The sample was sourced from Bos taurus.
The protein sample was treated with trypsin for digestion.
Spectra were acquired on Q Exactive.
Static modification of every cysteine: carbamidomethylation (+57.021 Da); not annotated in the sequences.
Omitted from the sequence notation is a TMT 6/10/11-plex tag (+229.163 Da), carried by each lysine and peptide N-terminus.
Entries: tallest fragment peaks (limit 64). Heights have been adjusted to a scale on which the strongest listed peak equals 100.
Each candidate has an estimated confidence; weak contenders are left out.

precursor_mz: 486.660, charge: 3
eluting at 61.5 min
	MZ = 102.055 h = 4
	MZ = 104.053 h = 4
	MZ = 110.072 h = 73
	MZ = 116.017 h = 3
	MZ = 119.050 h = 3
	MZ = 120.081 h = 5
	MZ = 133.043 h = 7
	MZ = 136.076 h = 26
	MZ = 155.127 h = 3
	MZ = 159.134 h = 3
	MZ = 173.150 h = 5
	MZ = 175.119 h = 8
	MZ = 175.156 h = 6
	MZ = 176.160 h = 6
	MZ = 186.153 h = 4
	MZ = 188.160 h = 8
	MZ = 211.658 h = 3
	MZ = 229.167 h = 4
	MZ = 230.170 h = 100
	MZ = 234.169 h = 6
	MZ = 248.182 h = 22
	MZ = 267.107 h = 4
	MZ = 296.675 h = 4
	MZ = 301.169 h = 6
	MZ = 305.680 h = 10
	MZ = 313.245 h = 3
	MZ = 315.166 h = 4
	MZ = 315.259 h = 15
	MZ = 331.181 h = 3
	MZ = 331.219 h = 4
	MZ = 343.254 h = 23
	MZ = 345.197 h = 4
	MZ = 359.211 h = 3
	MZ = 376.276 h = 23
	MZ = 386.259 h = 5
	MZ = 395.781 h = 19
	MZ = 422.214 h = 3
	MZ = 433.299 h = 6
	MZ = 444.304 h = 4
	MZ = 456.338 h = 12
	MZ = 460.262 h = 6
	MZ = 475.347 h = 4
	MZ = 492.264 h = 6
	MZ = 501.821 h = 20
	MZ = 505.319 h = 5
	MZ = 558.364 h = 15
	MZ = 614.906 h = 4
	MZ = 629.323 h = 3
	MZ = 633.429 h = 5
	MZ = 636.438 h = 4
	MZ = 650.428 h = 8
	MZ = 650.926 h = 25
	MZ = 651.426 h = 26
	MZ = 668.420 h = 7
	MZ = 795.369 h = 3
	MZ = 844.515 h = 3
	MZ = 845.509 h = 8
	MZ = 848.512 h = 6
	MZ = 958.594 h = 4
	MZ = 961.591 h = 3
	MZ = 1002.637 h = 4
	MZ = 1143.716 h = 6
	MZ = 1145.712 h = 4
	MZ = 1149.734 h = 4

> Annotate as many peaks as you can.
y_1: 376.28
y_2: 433.30
y_3^2+: 395.78
y_5: 1002.64
y_5^2+: 501.82
y_6^2+: 558.36
b_1: 343.25
b_2: 456.34
b_4: 668.42
a_1: 315.26
cleaved tag: 230.17

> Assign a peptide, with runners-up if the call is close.
ILPDKGK 0.98